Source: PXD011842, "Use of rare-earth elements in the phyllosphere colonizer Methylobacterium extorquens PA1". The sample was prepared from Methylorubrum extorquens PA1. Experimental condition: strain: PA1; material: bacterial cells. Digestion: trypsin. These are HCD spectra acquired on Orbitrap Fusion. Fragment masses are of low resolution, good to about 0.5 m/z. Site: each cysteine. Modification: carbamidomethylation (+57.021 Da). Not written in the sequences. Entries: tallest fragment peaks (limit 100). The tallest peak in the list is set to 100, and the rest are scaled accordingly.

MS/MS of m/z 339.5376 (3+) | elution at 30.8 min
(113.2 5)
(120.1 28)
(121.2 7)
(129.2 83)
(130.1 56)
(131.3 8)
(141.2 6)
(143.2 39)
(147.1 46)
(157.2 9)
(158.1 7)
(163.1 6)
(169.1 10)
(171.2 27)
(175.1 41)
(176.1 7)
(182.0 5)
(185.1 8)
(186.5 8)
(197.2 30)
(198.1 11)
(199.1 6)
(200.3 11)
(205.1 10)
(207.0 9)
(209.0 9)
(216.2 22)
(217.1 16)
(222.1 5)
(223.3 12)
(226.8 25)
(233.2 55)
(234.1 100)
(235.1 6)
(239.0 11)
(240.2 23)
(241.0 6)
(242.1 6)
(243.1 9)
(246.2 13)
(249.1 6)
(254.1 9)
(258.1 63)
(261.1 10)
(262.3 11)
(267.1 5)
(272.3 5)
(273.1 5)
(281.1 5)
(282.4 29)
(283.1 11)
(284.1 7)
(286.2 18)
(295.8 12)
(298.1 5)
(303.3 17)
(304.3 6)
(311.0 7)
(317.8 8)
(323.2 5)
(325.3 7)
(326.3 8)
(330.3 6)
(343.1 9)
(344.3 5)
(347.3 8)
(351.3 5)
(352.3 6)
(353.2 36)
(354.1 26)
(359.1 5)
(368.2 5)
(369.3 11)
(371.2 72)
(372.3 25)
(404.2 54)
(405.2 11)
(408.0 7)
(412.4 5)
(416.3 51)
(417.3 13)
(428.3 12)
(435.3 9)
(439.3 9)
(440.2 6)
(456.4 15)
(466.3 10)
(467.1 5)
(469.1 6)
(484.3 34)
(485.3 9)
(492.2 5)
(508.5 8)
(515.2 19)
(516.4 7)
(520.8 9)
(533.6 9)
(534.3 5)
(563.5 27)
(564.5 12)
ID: KELLEGLSK
Chance of being right: 99%
Competing matches: none close
Mods: none; Elemental formula: C45H81N11O15; Share of listed intensity explained: 28%; Backbone bonds with an ion: 6 of 8; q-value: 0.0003; Observed mass: 1015.591 Da; Order taken from the database: K1-E2, G6-L7
Assigned peaks: 147.1 (y1); 234.1 (y2); 258.1 (b2); 267.1 (y5²⁺); 353.2 (b3-H2O); 371.2 (b3); 372.3 (b3 isotope); 404.2 (y4); 405.2 (y4 isotope); 484.3 (b4); 485.3 (b4 isotope)